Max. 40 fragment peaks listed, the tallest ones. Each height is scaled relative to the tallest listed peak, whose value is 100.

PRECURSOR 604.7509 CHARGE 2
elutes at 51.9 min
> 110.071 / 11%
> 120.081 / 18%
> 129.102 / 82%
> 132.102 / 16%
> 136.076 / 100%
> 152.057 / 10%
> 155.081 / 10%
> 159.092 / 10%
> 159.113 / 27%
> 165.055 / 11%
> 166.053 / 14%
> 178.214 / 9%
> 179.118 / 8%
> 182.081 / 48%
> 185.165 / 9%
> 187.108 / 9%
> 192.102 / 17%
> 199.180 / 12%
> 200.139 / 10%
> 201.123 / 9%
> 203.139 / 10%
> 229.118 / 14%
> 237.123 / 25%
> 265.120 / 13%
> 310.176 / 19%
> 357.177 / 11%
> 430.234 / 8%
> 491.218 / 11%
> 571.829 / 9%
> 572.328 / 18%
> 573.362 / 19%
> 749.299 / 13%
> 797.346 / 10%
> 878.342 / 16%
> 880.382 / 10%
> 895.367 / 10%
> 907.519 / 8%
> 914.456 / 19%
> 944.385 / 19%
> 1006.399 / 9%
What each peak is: 182.08 -> y1 +Y | 310.18 -> y2 +K | 797.35 -> y6 | 944.39 -> y7 +M[Oxidation] | 265.12 -> b2 +YT | 880.38 -> y7-CH4SO | 237.12 -> a2 | 136.08 -> Imm-Y | 159.09 -> Imm-W
Candidate: YTM[Oxidation]DDAWKY
Confidence: 0.99
PTMs: oxidation on M3; Monoisotopic mass: 1207.4856 Da; Mass error: +1.4 ppm; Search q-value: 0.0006; Species: Homo sapiens; Residues whose order the peaks leave open: Y1-T2, D4-W7

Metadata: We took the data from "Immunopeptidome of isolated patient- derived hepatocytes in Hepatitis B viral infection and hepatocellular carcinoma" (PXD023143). The sample derives from Homo sapiens. The sample: extract: HLA-I bound peptides (immunoprecipitation). The peptides were measured without protease digestion. These are HCD spectra acquired on Orbitrap Fusion Lumos.